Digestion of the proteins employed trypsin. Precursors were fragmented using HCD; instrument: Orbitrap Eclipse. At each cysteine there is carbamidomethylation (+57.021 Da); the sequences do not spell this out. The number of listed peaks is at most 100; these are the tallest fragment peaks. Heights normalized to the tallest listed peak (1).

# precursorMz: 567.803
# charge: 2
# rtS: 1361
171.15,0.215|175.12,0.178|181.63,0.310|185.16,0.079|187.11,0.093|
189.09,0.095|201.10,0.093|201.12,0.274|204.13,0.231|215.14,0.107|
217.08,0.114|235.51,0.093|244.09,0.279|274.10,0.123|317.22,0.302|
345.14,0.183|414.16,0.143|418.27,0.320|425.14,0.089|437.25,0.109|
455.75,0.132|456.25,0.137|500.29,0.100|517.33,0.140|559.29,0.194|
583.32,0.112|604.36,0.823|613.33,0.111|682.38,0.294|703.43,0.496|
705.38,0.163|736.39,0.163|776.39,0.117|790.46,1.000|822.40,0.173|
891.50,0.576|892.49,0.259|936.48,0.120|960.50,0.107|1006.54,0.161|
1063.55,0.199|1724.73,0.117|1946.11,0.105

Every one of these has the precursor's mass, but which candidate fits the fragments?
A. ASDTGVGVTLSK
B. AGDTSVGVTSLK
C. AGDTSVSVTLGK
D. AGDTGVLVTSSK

AGDTSVSVTLGK, option C.

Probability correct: 0.99
Peak labels: 204.13 y2, 317.22 y3, 418.27 y4, 517.33 y5, 604.36 y6, 703.43 y7, 790.46 y8, 891.50 y9, 1006.54 y10, 1063.55 y11, 244.09 b3, 345.14 b4, 187.11 y2-NH3, 437.25 y9-H2O²⁺, 414.16 b5-H2O, 559.29 precursor-NH3²⁺, 189.09 internal TS, 201.12 internal VT, 215.14 internal TL, 217.08 internal DT, 274.10 internal GDT